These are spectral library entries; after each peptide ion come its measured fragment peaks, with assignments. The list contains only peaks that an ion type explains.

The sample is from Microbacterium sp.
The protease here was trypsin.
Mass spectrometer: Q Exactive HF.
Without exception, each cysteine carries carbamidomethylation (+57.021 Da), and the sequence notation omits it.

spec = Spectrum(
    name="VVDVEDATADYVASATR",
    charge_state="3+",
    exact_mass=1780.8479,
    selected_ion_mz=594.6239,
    peaks=[(136.076, 927, "imm(Y)"), (143.118, 61, "VA-CO internal"), (158.092, 36, "y1-NH3"), (171.113, 71, "VA internal"), (171.149, 425, "a2"), (173.092, 70, "AT internal"), (175.119, 269, "y1"), (187.108, 172, "VD-CO internal"), (199.145, 175, "b2"), (201.123, 43, "VE-CO internal"), (215.103, 99, "VD internal"), (229.118, 62, "VE internal"), (259.141, 80, "y2-NH3"), (276.166, 82, "y2"), (288.117, 37, "DAT internal"), (314.171, 198, "b3"), (344.145, 37, "DVE internal"), (347.204, 96, "y3"), (434.235, 321, "y4"), (505.273, 999, "y5"), (604.342, 349, "y6"), (767.399, 155, "y7"), (811.386, 39, "b8-H2O"), (882.439, 179, "y8"), (953.470, 91, "y9")]
)
Estimated probability: 0.99